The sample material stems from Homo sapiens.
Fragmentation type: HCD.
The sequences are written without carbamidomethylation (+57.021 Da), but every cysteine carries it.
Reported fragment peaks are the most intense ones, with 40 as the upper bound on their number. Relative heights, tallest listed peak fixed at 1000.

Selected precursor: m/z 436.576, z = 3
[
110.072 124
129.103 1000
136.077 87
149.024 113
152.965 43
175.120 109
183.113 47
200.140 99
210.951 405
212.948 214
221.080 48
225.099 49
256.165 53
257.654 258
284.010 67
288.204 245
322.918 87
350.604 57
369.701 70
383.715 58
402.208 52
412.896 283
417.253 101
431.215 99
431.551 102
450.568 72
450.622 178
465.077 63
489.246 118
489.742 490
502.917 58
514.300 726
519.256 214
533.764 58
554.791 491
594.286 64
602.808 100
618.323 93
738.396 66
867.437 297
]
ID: AKIQESHPELR
Estimated confidence: confident, 99%
Could also be: nothing close
Modified residues: none
Calculated monoisotopic mass: 1306.6993 Da
Matched intensity: 51%
Bonds covered: 8 of 10
Source protein: Sideroflexin-1 (SFXN1, Q9H9B4)
Measured neutral mass: 1306.706 Da
Order not fixed by the main ion series: I3-Q4, S6-H7
Fragment annotation:
- 110.07: imm. H
- 175.12: y1
- 183.11: b2-NH3
- 200.14: b2
- 225.10: internal SH
- 257.65: y4 2+
- 288.20: y2
- 369.70: y6 2+
- 412.90: y10 3+
- 417.25: y3
- 489.25: y8-H2O 2+
- 489.74: y8-NH3 2+
- 514.30: y4
- 554.79: y9 2+
- 738.40: y6
- 867.44: y7